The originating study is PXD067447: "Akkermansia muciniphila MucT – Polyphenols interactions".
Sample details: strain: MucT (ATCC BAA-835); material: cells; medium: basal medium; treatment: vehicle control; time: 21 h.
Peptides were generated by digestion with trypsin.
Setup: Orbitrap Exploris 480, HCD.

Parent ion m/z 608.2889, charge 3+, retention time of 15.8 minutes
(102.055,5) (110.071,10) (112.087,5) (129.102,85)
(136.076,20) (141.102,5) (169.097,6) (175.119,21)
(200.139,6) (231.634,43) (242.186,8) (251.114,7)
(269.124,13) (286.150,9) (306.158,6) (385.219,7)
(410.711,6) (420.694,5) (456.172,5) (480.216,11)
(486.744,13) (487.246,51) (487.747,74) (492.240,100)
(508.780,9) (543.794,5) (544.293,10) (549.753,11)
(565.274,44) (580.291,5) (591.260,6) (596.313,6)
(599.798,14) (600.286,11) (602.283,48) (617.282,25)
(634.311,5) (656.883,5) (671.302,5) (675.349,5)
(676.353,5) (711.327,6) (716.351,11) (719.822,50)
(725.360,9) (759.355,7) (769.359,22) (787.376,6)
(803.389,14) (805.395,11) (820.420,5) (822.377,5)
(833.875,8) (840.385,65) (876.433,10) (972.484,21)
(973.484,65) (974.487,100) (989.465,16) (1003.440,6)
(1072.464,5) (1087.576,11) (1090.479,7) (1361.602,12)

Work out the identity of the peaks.
175.119 (y1) | 306.158 (y2) | 231.634 (y3^2) | 634.311 (y5) | 820.420 (y7) | 410.711 (y7^2) | 492.240 (y8^2) | 549.753 (y9^2) | 671.302 (y11^2) | 719.822 (y12^2) | 480.216 (y12^3) | 769.359 (y13^2) | 565.274 (y14^3) | 286.150 (b2) | 385.219 (b3) | 596.313 (b5) | 725.360 (b6) | 840.385 (b7) | 420.694 (b7^2) | 1003.440 (b8) | 1090.479 (b9) | 1361.602 (b12) | 759.355 (b13^2) | 617.282 (y5-NH3) | 716.351 (y6-NH3) | 803.389 (y7-NH3) | 269.124 (b2-NH3) | 822.377 (b7-H2O) | 1072.464 (b9-H2O) | 102.055 (a1) | 602.283 (prec-H2O^3) | 456.172 (internal PNED) | 112.087 (immonium R-NH3) | 136.076 (immonium Y)

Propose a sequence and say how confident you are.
{"ERVPNEDYSVGDRMR": "very strong, 99%"}